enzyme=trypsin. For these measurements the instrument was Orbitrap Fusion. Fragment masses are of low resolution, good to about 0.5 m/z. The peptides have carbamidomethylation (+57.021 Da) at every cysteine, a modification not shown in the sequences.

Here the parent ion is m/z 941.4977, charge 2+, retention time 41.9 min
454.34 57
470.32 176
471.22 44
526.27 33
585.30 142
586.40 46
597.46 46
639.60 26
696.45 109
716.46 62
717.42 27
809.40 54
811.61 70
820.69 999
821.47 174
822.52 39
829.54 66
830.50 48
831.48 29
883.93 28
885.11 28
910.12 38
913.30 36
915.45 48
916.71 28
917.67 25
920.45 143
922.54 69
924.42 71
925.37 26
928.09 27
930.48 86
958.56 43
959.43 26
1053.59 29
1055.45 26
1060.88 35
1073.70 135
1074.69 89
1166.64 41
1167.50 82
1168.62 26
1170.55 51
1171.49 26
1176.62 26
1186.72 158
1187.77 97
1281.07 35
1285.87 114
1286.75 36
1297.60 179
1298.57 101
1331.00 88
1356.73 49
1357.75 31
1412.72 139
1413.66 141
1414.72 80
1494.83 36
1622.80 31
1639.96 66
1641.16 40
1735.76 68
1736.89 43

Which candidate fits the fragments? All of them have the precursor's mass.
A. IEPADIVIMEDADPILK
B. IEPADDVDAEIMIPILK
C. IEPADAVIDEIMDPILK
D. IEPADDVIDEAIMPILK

Chosen: C (IEPADAVIDEIMDPILK).

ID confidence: secure
Assigned peaks: 470.32 y4, 585.30 y5, 716.46 y6, 829.54 y7, 958.56 y8, 1073.70 y9, 1186.72 y10, 1285.87 y11, 1356.73 y12, 1639.96 y15, 820.69 y15++, 885.11 y16++, 526.27 b5, 597.46 b6, 696.45 b7, 809.40 b8, 924.42 b9, 1053.59 b10, 1166.64 b11, 1297.60 b12, 1412.72 b13, 1735.76 b16, 471.22 y4 isotope, 586.40 y5 isotope, 717.42 y6 isotope, 925.37 b9 isotope, 959.43 y8 isotope, 1074.69 y9 isotope, 1187.77 y10 isotope, 1286.75 y11 isotope, 1298.57 b12 isotope, 1357.75 y12 isotope, 1413.66 b13 isotope, 1736.89 b16 isotope